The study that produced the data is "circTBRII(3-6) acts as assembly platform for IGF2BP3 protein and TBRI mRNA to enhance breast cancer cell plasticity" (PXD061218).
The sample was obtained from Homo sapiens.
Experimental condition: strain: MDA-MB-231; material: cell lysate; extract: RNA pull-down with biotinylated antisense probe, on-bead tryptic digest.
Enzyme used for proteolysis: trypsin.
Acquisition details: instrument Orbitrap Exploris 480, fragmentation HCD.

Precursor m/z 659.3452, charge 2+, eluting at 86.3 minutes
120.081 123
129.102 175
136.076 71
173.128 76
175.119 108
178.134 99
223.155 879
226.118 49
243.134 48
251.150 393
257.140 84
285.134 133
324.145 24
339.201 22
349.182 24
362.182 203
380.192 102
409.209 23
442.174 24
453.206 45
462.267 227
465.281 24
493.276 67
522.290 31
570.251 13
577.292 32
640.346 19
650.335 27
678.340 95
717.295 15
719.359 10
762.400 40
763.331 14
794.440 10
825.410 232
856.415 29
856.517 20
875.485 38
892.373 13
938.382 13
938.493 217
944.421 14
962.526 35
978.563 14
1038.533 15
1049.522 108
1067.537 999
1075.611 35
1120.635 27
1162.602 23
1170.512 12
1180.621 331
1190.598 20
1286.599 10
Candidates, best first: {"HIEIFTDLSSR": "99%"}
PTMs: none | Elemental formula: C58H92N16O19 | Error: +2.6 ppm | Intensity explained: 78% | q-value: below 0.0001 | Protein: X-ray repair cross-complementing protein 5 (XRCC5, P13010) | Residues: 131-141 | Protein's organism: Homo sapiens | Observed mass: 1316.676 Da
Fragment matches: 120.08 = imm F | 175.12 = y(1) | 223.16 = a(2) | 243.13 = internal IE | 251.15 = b(2) | 349.18 = y(3) | 362.18 = b(3)-H2O | 380.19 = b(3) | 462.27 = y(4) | 465.28 = a(4) | 493.28 = b(4) | 577.29 = y(5) | 640.35 = b(5) | 650.34 = parent-H2O²⁺ | 678.34 = y(6) | 825.41 = y(7) | 856.42 = b(7) | 938.49 = y(8) | 1038.53 = b(9)-H2O | 1049.52 = y(9)-H2O | 1067.54 = y(9) | 1162.60 = y(10)-H2O | 1180.62 = y(10)